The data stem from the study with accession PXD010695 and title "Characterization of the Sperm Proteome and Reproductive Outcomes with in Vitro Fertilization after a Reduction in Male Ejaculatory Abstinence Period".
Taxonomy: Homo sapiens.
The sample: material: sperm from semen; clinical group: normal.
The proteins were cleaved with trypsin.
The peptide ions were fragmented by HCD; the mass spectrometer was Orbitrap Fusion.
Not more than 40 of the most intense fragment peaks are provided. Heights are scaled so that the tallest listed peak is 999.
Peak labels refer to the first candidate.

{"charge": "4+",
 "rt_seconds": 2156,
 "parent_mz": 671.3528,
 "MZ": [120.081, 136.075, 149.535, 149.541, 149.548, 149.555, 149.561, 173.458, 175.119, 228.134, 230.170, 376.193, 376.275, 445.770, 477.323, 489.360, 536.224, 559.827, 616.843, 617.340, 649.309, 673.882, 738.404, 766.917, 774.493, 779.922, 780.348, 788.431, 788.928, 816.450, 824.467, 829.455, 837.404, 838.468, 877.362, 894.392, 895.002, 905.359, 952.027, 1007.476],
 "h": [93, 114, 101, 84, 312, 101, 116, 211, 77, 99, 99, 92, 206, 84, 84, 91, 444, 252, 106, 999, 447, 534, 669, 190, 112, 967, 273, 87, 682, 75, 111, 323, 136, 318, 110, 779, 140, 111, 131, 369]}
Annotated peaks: 175.12 is y(1), 228.13 is int. IN, 230.17 is tag ion, 376.19 is y(3), 445.77 is b(4)++, 536.22 is y(4), 559.83 is b(6)++, 617.34 is b(7)++, 649.31 is y(5), 673.88 is b(8)++, 738.40 is b(9)++, 779.92 is b(10)-H2O++, 780.35 is y(6), 788.93 is b(10)++, 829.46 is b(11)-H2O++, 838.47 is b(11)++, 877.36 is y(7)-NH3, 894.39 is y(7), 895.00 is b(12)++, 952.03 is b(13)++, 1007.48 is y(8)
Rank 1: [TMT6plex]-TSN[Deamidated]K[TMT6plex]IDDIETVINMLC[Carbamidomethyl]NSR
Match confidence: 0.95
Modifications: a TMT 6/10/11-plex tag on the N-terminus, deamidation on N3, a TMT 6/10/11-plex tag on K4 and carbamidomethylation on C16 | Chemical formula: C106[13C]8H194N28[15N]2O39S2 | Theoretical neutral mass: 2681.3770 Da | Explained intensity: 76% | Backbone bonds with an ion: 13 of 18 | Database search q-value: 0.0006 | Species: Homo sapiens | Observed mass: 2681.382 Da | Order taken from the database: T1-K4, I5-D6, N17-S18